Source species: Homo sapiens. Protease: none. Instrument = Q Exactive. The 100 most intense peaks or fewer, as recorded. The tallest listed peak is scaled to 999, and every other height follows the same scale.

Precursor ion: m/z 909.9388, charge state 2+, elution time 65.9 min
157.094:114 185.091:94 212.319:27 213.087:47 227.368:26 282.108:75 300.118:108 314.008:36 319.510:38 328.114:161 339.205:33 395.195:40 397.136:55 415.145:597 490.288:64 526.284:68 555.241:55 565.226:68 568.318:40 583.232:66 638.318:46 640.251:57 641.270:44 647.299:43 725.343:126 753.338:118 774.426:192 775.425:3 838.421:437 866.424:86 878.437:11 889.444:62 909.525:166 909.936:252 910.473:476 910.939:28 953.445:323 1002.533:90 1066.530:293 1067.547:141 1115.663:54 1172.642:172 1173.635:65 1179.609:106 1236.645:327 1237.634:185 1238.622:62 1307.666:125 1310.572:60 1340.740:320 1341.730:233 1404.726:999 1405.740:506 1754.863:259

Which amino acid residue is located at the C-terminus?
Alanine (A).

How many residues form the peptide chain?
The peptide is 17 residues long.

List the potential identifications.
SPDDPAGLLDLRQGM(ox)FA
Est. probability: 0.99

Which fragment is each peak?
725.343: y6, 838.421: y7, 953.445: y8, 1066.530: y9, 1179.609: y10, 1236.645: y11, 1307.666: y12, 1404.726: y13, 185.091: b2, 300.118: b3, 415.145: b4, 583.232: b6, 640.251: b7, 753.338: b8, 866.424: b9, 774.426: y7-CH4SO, 889.444: y8-CH4SO, 1002.533: y9-CH4SO, 1172.642: y11-CH4SO, 282.108: b3-H2O, 397.136: b4-H2O, 565.226: b6-H2O, 157.094: a2, 555.241: a6, 909.936: precursor(2+), 213.087: int(PD), 328.114: int(PDD), 775.425: y7-CH4SO isotope, 1173.635: y11-CH4SO isotope, 1405.740: y13 isotope

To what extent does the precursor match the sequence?
Since the calculated m/z is 909.9382, the error works out to +0.7 ppm.

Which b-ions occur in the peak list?
b2, b3, b4, b6, b7, b8 and b9.

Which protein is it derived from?
Tumor necrosis factor ligand superfamily member 9 (TNFSF9, P41273), residues 77 to 93.

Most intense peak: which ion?
The signal at m/z 1404.726 corresponds to y13, namely the last 13 residues (PAGLLDLRQGMFA), charge 1+.